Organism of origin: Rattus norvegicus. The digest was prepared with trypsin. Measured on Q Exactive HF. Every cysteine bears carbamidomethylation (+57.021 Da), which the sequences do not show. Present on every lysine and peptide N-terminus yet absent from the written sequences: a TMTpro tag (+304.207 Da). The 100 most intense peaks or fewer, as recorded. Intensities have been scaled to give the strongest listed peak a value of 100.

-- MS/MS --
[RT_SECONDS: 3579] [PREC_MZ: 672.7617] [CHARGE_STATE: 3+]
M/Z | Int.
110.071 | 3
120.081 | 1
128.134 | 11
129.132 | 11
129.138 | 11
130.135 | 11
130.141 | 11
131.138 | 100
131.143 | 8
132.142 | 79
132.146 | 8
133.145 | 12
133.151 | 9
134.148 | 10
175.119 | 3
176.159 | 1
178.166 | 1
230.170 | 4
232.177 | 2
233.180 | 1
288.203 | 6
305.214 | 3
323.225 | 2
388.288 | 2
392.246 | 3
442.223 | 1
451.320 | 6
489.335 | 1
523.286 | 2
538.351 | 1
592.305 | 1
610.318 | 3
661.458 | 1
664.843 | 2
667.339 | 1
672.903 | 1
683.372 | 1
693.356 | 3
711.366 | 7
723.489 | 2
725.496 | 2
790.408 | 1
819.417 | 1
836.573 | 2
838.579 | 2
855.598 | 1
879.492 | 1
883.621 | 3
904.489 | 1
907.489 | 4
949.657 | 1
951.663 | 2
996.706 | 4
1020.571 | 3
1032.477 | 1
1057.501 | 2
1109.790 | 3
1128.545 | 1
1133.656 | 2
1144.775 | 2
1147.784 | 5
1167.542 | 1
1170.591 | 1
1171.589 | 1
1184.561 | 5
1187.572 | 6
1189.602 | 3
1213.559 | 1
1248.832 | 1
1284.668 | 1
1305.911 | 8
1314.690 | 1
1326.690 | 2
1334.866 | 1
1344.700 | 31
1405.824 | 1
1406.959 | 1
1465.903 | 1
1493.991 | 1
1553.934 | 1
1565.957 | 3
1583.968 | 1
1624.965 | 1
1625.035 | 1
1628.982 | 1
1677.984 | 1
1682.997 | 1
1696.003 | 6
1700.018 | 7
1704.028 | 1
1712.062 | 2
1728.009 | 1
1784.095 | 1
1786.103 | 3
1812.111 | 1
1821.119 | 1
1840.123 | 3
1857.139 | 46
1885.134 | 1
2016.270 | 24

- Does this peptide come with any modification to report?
  No modifications to list.

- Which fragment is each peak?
  451.320 (y1 +K), 883.621 (y2 +K), 996.706 (y3 +L), 1109.790 (y4 +I), 1305.911 (y6 +PV), 1406.959 (y7 +T), 1493.991 (y8 +S), 1625.035 (y9 +M), 392.246 (b1 +S), 523.286 (b2 +M), 610.318 (b3 +S), 711.366 (b4 +T), 907.489 (b6 +PV), 1020.571 (b7 +I), 1133.656 (b8 +L), 1565.957 (b9 +K), 592.305 (b3-H2O), 693.356 (b4-H2O), 790.408 (b5-H2O), 683.372 (a4), 879.492 (a6), 2016.270 (prec), 855.598 (internal-PVILK), 305.214 (cleaved tag), 128.134 (reporter ion), 129.132 (reporter ion), 129.138 (reporter ion), 130.135 (reporter ion), 130.141 (reporter ion), 131.138 (reporter ion), 131.143 (reporter ion), 132.142 (reporter ion), 132.146 (reporter ion), 133.145 (reporter ion), 133.151 (reporter ion), 134.148 (reporter ion)

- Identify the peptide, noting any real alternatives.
  1. SMSTPVILKK [99%]

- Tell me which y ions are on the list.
  y1, y2, y3, y4, y6, y7, y8 and y9.

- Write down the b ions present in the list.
  b1, b2, b3, b4, b6, b7, b8 and b9.

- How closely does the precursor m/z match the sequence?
  Error -0.1 ppm vs. calculated m/z 672.7618.